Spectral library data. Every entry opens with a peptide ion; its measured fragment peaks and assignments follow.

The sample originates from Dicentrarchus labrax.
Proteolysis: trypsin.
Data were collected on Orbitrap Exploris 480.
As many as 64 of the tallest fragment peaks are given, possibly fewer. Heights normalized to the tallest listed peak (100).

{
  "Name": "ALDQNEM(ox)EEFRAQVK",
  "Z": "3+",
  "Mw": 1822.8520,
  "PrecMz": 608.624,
  "peaks": [[120.081,77,"immonium F"],[129.102,59,"y1-H2O"],[130.086,17,"y1-NH3"],[133.061,11],[136.076,17],[147.113,31,"y1"],[157.134,100,"a2"],[159.091,17],[173.129,11],[175.119,38],[177.102,9],[185.129,28,"b2"],[201.124,7],[204.134,12],[205.098,17],[226.083,7],[244.093,16],[246.180,12,"y2"],[322.188,7],[390.215,16],[392.167,11],[415.746,8],[443.177,8],[452.180,7],[476.263,35],[486.303,7],[493.213,7],[508.771,13],[520.287,14],[530.218,16],[536.214,19],[545.212,33],[546.208,8],[554.223,21],[556.207,9],[565.220,8],[567.235,7],[576.236,9],[577.288,7,"y9++"],[577.717,7],[586.231,7],[590.212,8],[599.237,8],[600.805,12],[602.315,10],[666.831,8,"y11-CH4SO++"],[698.832,16,"y11++"],[722.350,10],[748.452,9,"y6"],[754.350,17,"y12-NH3++"],[762.867,8,"y12++"],[788.375,27,"y13-CH4SO++"],[811.376,8,"y13-H2O++"],[820.375,32,"y13++"],[862.383,9],[888.444,10],[892.372,12],[956.353,13],[960.379,8],[986.609,7],[993.515,12],[1006.528,8,"y8"],[1016.541,9],[1089.561,7]]
}
Assignment confidence: 0.99